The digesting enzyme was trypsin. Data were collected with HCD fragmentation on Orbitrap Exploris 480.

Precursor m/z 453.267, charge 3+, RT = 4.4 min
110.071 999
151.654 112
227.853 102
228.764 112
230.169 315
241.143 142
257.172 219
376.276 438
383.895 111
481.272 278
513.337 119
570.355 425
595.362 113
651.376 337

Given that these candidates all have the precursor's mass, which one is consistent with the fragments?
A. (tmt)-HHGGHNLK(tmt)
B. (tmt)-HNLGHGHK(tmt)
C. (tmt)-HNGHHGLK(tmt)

Chosen: B ((tmt)-HNLGHGHK(tmt)). Counting the matched b and y ions gives 1 for A, 7 for B and 3 for C.

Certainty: 99%
Annotated peaks:
  110.071 imm. H
  230.169 intact tag
  241.143 b2^2+
  257.172 y2^2+
  376.276 y1
  481.272 b2
  513.337 y2
  570.355 y3
  651.376 b4